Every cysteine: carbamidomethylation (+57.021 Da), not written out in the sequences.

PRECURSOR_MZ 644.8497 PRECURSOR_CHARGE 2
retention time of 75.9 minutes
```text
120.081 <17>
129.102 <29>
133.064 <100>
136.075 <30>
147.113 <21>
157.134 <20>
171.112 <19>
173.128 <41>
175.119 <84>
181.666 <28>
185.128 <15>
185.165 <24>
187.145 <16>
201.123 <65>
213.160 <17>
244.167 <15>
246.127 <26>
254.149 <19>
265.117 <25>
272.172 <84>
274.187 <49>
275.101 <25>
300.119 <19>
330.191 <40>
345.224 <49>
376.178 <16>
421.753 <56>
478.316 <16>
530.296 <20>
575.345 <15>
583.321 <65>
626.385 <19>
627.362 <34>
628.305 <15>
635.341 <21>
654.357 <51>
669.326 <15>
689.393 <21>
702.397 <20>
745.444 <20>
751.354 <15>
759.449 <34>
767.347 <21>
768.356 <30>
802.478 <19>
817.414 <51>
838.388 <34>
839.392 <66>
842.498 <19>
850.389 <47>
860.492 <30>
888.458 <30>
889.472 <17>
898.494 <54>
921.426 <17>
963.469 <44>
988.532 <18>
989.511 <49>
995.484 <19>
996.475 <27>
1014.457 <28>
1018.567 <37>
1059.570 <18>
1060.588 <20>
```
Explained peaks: 175.119 (y1 +R); 274.187 (y2 +V); 583.321 (y5 +PPD); 654.357 (y6 +A); 817.414 (y7 +Y); 888.458 (y8 +A); 989.511 (y9 +T); 201.123 (b2 +SL); 635.341 (b6); 173.128 (a2); 136.075 (imm(Y))
Best hit: SLVTAYAPPDVR
Match probability: 99%
PTMs: none | Error: +2.0 ppm | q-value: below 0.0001 | Protein: Probable acyl-CoA dehydrogenase FadE35 (fadE35, O53577) | Order not fixed by the main ion series: S1-L2, P8-D10

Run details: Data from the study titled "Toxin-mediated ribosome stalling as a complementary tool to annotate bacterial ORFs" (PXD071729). Sample origin: Mycobacterium tuberculosis H37Rv. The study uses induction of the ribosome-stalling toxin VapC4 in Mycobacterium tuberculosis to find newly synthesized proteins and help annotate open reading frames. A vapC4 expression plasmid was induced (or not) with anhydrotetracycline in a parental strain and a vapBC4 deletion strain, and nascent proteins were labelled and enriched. The proteins underwent trypsin digestion. For these measurements the instrument was Orbitrap Eclipse.